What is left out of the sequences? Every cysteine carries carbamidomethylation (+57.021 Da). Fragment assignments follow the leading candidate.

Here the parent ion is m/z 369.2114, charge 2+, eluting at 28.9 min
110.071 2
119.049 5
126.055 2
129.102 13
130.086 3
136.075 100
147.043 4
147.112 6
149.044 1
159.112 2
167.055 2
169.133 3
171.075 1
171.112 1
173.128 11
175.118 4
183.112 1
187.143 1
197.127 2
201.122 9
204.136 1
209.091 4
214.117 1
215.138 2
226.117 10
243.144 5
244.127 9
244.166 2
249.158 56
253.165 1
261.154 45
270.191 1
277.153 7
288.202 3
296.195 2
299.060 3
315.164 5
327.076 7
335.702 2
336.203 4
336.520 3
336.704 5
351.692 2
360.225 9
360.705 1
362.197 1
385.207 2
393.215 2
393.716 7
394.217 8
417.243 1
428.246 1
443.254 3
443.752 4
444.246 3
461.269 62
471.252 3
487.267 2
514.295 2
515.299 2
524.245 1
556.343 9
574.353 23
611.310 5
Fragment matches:
- 147.112: y1 +K
- 261.154: y2 +N
- 360.225: y3 +V
- 461.269: y4 +T
- 574.353: y5 +L
- 277.153: b2 +YL
- 129.102: y1-H2O
- 130.086: y1-NH3
- 243.144: y2-H2O
- 244.127: y2-NH3
- 443.254: y4-H2O
- 444.246: y4-NH3
- 556.343: y5-H2O
- 249.158: a2
- 173.128: int TV-CO
- 183.112: int TV-H2O
- 187.143: int LT-CO
- 197.127: int LT-H2O
- 201.122: int TV
- 214.117: int VN
- 215.138: int LT
- 315.164: int TVN
- 428.246: int LTVN
- 136.075: imm(Y)
What it could be: {"YLTVNK": "very strong"}
PTMs: none
Explained intensity: 76%
Bonds covered: 5 of 5
Residues the ladder does not order: none

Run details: Sampled organism(s): Homo sapiens. Protein digestion was performed with trypsin. Fragmentation type: HCD.